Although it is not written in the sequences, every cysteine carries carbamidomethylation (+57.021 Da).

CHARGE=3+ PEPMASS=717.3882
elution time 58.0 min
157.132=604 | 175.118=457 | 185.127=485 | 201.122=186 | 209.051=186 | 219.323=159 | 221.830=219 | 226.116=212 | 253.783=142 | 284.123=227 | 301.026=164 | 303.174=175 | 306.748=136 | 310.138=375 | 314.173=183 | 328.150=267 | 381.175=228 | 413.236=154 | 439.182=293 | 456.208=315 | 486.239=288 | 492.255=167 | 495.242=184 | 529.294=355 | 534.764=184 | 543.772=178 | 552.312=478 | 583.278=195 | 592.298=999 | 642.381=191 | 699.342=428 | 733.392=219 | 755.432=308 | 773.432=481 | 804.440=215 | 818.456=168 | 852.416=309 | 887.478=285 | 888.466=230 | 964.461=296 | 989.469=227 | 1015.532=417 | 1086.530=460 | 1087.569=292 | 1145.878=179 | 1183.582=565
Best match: AIIDKDVVIPPHTEIGYNR
Probability correct: 90%
Mods: none
Formula: C97H156N26O29
Theoretical neutral mass: 2149.1532 Da
Precursor error: -4.8 ppm
Explained intensity: 41%
Bond coverage: 8 of 18
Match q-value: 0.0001
Species: Nitrospira moscoviensis
Neutral mass: 2149.143 Da
Residues whose order the peaks leave open: A1-I2, I3-D4, K5-V7, V8-I9, T13-N18
Ion assignments:
157.13 → a2
175.12 → y1
185.13 → b2
314.17 → int(DVV)
413.24 → b4
486.24 → y8-H2O^2+
495.24 → y8^2+
534.76 → y9-H2O^2+
543.77 → y9^2+
592.30 → y10^2+
755.43 → b7
852.42 → y7
989.47 → y8
1086.53 → y9
1183.58 → y10

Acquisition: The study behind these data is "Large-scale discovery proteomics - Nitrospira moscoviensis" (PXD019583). The sample was prepared from Nitrospira moscoviensis. The sample: run type: fraction series; strain: M-1; genome: NZ_CP011801.1; material: cells; medium: NOB mineral salts medium with nitrite; setting: membrane bioreactor, steady state; extract: soluble protein fraction, high pH reversed-phase fractionated; fraction: high pH fraction 4. Enzyme used for proteolysis: trypsin. The mass spectrometer used for acquisition was Q Exactive.